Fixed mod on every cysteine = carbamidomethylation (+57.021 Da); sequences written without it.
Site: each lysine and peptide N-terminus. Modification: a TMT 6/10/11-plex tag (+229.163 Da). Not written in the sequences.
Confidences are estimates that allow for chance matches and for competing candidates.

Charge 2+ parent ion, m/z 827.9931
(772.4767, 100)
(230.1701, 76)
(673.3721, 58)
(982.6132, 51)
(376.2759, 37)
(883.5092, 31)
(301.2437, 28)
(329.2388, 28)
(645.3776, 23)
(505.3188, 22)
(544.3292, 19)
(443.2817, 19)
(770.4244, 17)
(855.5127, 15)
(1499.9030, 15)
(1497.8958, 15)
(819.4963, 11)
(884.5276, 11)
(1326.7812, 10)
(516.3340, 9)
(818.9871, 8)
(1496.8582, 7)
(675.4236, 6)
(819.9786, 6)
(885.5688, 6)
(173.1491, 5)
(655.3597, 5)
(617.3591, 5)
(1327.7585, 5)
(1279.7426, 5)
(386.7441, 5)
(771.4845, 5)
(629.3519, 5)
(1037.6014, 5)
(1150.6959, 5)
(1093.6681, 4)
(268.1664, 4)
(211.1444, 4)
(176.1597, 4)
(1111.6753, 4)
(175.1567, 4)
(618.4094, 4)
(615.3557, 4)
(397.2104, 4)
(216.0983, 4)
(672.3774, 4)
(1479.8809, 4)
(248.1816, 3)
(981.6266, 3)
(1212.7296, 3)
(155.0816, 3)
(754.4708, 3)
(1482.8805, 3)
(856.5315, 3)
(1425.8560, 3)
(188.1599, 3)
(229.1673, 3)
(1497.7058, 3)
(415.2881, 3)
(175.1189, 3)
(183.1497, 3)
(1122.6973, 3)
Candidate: VNTEPLPGIEK - 99%
Modified residues: only the fixed ones
Monoisotopic mass: 1653.9707 Da
Cleavages seen: 9 of 10
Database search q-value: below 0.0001
Residues whose order the peaks leave open: G8-I9
Fragment assignments: 376.28 = y_1 | 505.32 = y_2 | 675.42 = y_4 | 772.48 = y_5 | 386.74 = y_5^2+ | 885.57 = y_6 | 982.61 = y_7 | 329.24 = b_1 | 443.28 = b_2 | 544.33 = b_3 | 673.37 = b_4 | 770.42 = b_5 | 883.51 = b_6 | 754.47 = y_5-H2O | 655.36 = b_4-H2O | 301.24 = a_1 | 415.29 = a_2 | 516.33 = a_3 | 645.38 = a_4 | 855.51 = a_6 | 818.99 = prec-H2O^2+ | 155.08 = int. PG | 183.15 = int. PL-CO | 211.14 = int. PL | 216.10 = int. NT | 268.17 = int. LPG | 397.21 = int. PGIE | 230.17 = whole tag | 819.50 = prec-H2O^2+ iso1

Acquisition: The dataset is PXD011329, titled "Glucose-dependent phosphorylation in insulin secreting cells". In terms of species, the sample is from Rattus norvegicus. The sample: strain: INS-1E; material: cell lysate; medium: Krebs-Ringer bicarbonate HEPES buffer; multiplexed conditions: high glucose 16.7 mM and low glucose 2.5 mM at 5, 30 and 60 min. Peptides were generated by digestion with trypsin. Instrument | LTQ Orbitrap Elite.